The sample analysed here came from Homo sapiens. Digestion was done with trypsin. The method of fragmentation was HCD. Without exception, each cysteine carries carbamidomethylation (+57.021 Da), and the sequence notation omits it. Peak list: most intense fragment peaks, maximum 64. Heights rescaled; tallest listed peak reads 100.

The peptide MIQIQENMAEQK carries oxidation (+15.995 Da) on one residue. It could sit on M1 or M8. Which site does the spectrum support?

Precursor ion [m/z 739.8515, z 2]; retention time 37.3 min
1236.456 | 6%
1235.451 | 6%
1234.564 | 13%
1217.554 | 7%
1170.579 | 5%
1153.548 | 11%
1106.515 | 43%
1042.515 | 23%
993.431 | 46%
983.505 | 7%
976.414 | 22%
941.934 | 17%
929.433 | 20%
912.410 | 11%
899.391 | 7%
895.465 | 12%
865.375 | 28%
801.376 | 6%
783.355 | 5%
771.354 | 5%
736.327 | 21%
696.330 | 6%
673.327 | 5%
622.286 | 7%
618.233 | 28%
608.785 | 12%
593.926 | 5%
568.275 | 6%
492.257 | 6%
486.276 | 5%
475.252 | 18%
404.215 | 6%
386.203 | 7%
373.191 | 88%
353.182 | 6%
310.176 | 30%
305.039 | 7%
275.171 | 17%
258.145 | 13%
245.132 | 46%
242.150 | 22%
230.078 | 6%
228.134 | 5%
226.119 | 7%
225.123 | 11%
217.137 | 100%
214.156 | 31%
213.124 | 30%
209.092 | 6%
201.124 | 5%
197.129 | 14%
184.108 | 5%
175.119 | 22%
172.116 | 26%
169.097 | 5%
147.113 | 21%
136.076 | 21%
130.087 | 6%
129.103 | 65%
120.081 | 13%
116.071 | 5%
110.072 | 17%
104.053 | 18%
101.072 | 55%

The site that agrees with b_2 at 245.132, b_3 at 373.191 and y_8 at 993.431 is M8 and not M1. It sits on M8: MIQIQENM(ox)AEQK.

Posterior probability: 99%
Peak identities: imm(Q) 101.072, imm(M) 104.053, y_1-H2O 129.103, y_1-NH3 130.087, y_1 147.113, internal IQ-CO 214.156, a_2 217.137, internal IQ 242.150, b_2 245.132, y_2-NH3 258.145, y_2 275.171, b_3 373.191, y_3-H2O 386.203, y_3 404.215, y_4 475.252, b_4 486.276, y_10-H2O++ 608.785, y_5 622.286, y_6 736.327, y_7-CH4SO 801.376, y_7 865.375, y_8-CH4SO 929.433, y_8-NH3 976.414, y_8 993.431, y_9-CH4SO 1042.515, y_9 1106.515, y_10-CH4SO 1170.579, y_10-NH3 1217.554, y_10 1234.564